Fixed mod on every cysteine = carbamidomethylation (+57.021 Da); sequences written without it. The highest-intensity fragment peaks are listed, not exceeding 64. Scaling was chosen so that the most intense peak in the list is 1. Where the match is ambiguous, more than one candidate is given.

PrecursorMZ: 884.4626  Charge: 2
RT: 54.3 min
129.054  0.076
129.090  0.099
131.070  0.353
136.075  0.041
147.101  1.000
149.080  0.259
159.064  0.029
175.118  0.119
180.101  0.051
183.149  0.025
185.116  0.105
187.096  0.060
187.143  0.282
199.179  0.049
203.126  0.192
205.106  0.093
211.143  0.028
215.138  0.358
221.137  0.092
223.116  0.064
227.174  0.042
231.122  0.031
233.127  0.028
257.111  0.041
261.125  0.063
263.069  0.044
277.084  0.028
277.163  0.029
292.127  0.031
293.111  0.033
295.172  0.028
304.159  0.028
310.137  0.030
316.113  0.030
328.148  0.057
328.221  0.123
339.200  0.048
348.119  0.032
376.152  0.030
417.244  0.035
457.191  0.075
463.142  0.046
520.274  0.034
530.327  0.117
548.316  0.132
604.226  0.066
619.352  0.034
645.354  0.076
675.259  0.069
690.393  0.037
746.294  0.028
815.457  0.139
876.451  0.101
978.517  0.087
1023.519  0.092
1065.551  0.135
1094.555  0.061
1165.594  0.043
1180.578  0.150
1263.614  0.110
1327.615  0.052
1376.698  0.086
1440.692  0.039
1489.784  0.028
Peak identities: 175.118 y1 +R; 304.159 y2 +E; 417.244 y3 +L; 530.327 y4 +L; 645.354 y5 +D; 815.457 y7 +GI; 978.517 y8 +Y; 1065.551 y9 +S; 1180.578 y10 +D; 1327.615 y11 +M(+15.99); 1440.692 y12 +L; 215.138 b2 +TI; 328.221 b3 +I; 1263.614 y11-64; 1376.698 y12-64; 1489.784 y13-64; 187.143 a2; 376.152 internal LM(+15.99)D; 136.075 imm. Y
Peptide matches:
1) TIILM(+15.99)DSYGIDLLER: near certain, 99%
Share of listed intensity explained: 34%
From protein: Long-chain-fatty-acid--CoA ligase (ACSL1, A0A0B8S0C6)
Protein positions: 224-238
Measured neutral mass: 1766.911 Da

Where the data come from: Species: Sus scrofa domesticus. Conditions of this sample: material: heart tissue (left ventricle); treatment: control (normobaric ventilation); extract: Triton X-100 insoluble pellet (myofilaments). Protein cleavage by trypsin. MS2 spectra: HCD, acquired on Q Exactive.